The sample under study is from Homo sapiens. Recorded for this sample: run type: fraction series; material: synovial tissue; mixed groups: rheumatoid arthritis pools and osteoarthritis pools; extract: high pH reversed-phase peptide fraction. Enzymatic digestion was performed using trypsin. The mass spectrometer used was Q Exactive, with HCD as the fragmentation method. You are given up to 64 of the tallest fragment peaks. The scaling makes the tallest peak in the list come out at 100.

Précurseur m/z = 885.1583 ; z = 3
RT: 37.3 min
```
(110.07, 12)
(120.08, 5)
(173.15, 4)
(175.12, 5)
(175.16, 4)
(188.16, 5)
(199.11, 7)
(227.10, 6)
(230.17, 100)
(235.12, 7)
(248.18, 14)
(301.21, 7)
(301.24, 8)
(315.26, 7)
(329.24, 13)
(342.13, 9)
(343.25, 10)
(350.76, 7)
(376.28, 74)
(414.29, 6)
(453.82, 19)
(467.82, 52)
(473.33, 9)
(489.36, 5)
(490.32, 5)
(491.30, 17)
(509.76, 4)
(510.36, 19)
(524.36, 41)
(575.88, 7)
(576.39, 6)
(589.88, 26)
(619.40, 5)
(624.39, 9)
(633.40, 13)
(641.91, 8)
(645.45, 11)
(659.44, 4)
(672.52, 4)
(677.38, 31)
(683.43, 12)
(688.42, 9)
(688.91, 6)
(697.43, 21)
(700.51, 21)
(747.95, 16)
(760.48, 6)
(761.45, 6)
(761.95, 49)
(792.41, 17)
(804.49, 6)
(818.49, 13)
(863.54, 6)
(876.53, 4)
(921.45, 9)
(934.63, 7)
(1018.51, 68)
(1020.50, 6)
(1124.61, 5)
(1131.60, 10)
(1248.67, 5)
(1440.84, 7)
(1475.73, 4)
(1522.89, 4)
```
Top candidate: [TMT6plex]-IK[TMT6plex]PHLMSQELPEDWDK[TMT6plex], high
Modifications: a TMT 6/10/11-plex tag on the N-terminus, a TMT 6/10/11-plex tag on K2 and a TMT 6/10/11-plex tag on K16
Formula: C112[13C]12H196N25[15N]3O33S
Error: -0.9 ppm
Matched intensity: 73%
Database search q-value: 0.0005
Protein: Protein disulfide-isomerase (P4HB, P07237)
Neutral mass: 2652.453 Da
Order not shown by the fragments: P3-H4
Ions assigned: 230.17 cleaved tag, 376.28 y1, 1018.51 y6, 467.82 b4++, 761.95 b9++, 524.36 b5++, 677.38 y3, 589.88 b6++, 697.43 b8++, 700.51 b2, 792.41 y4, 491.30 y2, 818.49 b10++, 633.40 b7++, 110.07 imm. H, 343.25 b1, 1131.60 y7, 624.39 b7-H2O++, 342.13 internal-PED, 688.42 b8-H2O++, 921.45 y5, 315.26 a1, 934.63 b4, 350.76 b2++, 199.11 internal-PE-CO, 235.12 internal-PH, 227.10 internal-PE, 688.91 b8-NH3++, 672.52 a2, 1475.73 y10, 1522.89 b9, 509.76 y6++